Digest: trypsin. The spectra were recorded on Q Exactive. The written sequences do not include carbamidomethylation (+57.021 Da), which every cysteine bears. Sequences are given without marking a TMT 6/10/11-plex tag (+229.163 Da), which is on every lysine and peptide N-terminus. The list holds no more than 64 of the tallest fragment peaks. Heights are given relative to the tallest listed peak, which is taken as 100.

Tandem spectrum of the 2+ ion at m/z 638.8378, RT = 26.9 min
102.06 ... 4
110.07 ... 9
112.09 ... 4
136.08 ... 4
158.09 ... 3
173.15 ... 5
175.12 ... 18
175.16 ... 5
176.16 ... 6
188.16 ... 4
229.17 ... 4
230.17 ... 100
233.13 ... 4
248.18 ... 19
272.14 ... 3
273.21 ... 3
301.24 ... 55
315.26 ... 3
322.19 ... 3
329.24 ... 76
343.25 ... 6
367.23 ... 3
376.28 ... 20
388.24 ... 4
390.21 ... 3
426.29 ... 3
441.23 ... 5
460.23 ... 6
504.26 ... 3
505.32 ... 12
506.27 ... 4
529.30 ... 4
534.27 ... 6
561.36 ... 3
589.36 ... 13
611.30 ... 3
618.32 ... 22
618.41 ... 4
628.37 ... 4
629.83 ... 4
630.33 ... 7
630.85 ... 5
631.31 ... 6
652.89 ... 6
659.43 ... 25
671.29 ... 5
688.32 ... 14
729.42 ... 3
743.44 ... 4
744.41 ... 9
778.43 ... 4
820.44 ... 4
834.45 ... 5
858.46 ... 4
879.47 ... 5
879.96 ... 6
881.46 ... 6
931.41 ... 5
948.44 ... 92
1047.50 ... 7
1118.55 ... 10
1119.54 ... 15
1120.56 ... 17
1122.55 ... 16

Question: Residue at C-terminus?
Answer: Arginine (R).

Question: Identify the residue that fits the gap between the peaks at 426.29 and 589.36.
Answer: Gap of 163.07 observed, consistent with residue mass 163.06 for tyrosine (Y).

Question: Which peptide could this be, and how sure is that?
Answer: VPYPGMNNR
Confidence in the match: high, 99%

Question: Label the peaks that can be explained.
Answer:
230.17  whole tag
948.44  y8
329.24  b1
301.24  a1
175.12  y1
688.32  y6
589.36  b3
630.33  parent-NH3++
931.41  y8-NH3
671.29  y6-NH3
136.08  Y immonium
112.09  R-NH3 immonium
629.83  parent-H2O++
743.44  b5
272.14  y2-NH3
158.09  y1-NH3
561.36  a3
426.29  b2

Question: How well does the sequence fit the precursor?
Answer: Calculation gives m/z 638.8371, hence an error of +1.1 ppm.